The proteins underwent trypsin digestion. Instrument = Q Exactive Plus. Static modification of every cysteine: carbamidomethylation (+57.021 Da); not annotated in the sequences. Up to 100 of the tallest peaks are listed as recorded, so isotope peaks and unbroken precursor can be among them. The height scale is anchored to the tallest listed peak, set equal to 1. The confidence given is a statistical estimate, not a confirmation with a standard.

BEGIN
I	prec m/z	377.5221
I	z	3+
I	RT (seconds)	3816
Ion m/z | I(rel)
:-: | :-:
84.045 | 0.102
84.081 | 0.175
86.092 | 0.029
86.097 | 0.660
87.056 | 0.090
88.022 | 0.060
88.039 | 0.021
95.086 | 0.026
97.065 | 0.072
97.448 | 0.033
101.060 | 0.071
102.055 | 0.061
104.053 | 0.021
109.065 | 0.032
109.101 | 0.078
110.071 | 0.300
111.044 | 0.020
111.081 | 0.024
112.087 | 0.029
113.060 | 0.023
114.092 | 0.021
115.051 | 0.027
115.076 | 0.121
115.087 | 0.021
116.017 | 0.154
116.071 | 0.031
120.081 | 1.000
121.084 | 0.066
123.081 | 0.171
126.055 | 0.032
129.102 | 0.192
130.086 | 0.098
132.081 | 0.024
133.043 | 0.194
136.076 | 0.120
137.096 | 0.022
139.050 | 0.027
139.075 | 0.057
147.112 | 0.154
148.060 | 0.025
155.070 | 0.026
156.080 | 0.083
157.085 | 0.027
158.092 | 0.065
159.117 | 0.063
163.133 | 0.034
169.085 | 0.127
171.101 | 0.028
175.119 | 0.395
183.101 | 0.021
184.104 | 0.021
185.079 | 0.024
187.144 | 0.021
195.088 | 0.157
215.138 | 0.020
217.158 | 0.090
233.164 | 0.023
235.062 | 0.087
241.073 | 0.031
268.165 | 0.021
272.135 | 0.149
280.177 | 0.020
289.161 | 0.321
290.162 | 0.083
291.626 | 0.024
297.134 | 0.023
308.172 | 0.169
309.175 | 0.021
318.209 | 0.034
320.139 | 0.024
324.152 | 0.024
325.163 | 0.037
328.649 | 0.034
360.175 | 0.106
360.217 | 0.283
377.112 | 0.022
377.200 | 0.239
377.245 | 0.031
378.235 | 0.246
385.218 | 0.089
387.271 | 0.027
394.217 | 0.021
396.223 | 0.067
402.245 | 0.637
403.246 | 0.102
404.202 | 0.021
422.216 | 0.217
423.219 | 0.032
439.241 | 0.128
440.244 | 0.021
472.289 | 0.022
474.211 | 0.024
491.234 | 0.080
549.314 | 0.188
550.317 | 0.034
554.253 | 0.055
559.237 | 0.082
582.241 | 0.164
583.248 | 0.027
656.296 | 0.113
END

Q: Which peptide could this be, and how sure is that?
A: {"HGINCFINR": 0.99}

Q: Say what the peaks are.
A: y1+ +R = 175.119, y2+ +N = 289.161, y3+ +I = 402.245, y4+ +F = 549.314, b2+ +HG = 195.088, b3+ +I = 308.172, b4+ +N = 422.216, b5+ +C = 582.241, b5++ = 291.626, y1-NH3+ = 158.092, y2-NH3+ = 272.135, y3-NH3+ = 385.218, b4-H2O+ = 404.202, a3+ = 280.177, a4+ = 394.217, a5+ = 554.253, Imm-L/I = 86.097, Imm-N = 87.056, Imm-H = 110.071, Imm-R-NH3 = 112.087, Imm-F = 120.081, Imm-C(cam) = 133.043, Imm-F iso1 = 121.084, y2+ iso1 = 290.162, b3+ iso1 = 309.175, y3+ iso1 = 403.246, b4+ iso1 = 423.219, y4+ iso1 = 550.317, b5+ iso1 = 583.248

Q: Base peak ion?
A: Ion Imm-F is the peak at m/z 120.081: the immonium ion of phenylalanine.

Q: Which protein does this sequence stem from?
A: T-complex protein 1 subunit beta (Cct2, P80314), residues 285 to 293.

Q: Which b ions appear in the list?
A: b2, b3, b4 and b5.